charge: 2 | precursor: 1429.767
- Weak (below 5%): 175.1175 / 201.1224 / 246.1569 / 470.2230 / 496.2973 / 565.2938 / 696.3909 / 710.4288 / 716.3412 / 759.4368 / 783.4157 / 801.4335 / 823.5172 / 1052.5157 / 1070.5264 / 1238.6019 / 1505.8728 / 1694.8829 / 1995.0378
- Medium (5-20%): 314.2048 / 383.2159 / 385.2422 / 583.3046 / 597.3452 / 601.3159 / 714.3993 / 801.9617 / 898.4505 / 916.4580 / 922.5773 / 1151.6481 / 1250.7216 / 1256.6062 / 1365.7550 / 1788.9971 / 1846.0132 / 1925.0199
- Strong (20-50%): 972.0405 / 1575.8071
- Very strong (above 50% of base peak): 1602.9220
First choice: SIIASELSDPGWPAALVNDVLLTLHAR
Match confidence: 99%
Calculated mass: 2857.5338 Da
Explained intensity: 81%
Backbone bonds with an ion: 21 of 26
Order taken from the database: S1-I2, S5-E6, A14-L16, N18-D19
Fragment matches: 175.1175 -> y1, 201.1224 -> b2, 246.1569 -> y2, 314.2048 -> b3, 383.2159 -> y3, 385.2422 -> b4, 496.2973 -> y4, 583.3046 -> b6-H2O, 597.3452 -> y5, 601.3159 -> b6, 696.3909 -> b7-H2O, 710.4288 -> y6, 714.3993 -> b7, 783.4157 -> b8-H2O, 801.4335 -> b8, 801.9617 -> y15++, 823.5172 -> y7, 898.4505 -> b9-H2O, 916.4580 -> b9, 922.5773 -> y8, 972.0405 -> y18++, 1052.5157 -> b11-H2O, 1070.5264 -> b11, 1151.6481 -> y10, 1238.6019 -> b12-H2O, 1250.7216 -> y11, 1256.6062 -> b12, 1505.8728 -> y14, 1602.9220 -> y15, 1788.9971 -> y16, 1846.0132 -> y17

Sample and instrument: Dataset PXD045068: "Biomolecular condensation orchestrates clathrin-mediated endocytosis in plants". The biological source of the sample is Arabidopsis thaliana. Sample details: strain: PSB-D; material: cell suspension culture. Digestion: trypsin. Instrument | Q Exactive.